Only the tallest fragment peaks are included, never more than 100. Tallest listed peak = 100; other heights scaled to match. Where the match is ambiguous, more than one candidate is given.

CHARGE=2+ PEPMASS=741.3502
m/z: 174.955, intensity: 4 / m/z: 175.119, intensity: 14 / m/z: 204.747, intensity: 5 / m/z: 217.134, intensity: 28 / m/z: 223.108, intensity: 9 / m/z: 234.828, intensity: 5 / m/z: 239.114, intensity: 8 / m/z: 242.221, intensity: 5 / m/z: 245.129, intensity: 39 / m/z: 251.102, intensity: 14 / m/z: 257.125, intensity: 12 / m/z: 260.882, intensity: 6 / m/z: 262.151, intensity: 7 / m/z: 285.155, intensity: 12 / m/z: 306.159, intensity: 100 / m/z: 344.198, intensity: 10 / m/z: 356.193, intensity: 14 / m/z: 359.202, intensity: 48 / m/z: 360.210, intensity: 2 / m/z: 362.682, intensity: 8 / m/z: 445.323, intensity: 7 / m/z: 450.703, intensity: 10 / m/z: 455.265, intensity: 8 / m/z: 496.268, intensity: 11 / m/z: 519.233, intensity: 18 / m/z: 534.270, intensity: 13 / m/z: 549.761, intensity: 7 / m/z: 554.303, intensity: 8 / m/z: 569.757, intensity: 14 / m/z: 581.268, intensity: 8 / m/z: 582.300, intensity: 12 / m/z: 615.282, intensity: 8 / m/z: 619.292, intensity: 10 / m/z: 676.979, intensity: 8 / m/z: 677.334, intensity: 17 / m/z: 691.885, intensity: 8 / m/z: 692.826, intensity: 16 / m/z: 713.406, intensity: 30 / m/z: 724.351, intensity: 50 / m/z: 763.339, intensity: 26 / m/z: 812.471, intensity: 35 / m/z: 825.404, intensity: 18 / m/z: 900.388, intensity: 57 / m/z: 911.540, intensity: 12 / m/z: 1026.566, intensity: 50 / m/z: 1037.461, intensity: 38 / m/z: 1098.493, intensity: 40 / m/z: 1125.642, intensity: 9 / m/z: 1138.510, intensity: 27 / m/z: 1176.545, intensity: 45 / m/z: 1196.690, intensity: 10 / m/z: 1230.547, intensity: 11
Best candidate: PFVTHHNDLDMR, 99%
PTMs: none; Molecular formula: C64H96N20O19S; Precursor mass error: -1.5 ppm; Share of listed intensity explained: 43%; Bonds covered: 9 of 11; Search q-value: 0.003; Order not fixed by the main ion series: N7-D8, L9-D10
Peaks accounted for: 175.119 (y1+); 306.159 (y2+); 534.270 (y4+); 763.339 (y6+); 450.703 (y7++); 1037.461 (y8+); 519.233 (y8++); 1138.510 (y9+); 569.757 (y9++); 619.292 (y10++); 692.826 (y11++); 245.129 (b2+); 344.198 (b3+); 582.300 (b5+); 1176.545 (b10+); 217.134 (a2+); 239.114 (internal-TH)

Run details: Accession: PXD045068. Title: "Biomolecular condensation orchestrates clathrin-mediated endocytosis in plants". Material from Arabidopsis thaliana was analysed. PSB-D Arabidopsis cell suspension cultures expressing AtEH1-linker-TurboID; biotinylated proteins streptavidin-enriched and digested; LC-MS/MS on Q Exactive; Mascot search; enrichment scored against unrelated-bait TurboID datasets. Experimental condition: strain: PSB-D; material: cell suspension culture. Peptides were produced with trypsin as the protease. Note that the instrument was Q Exactive.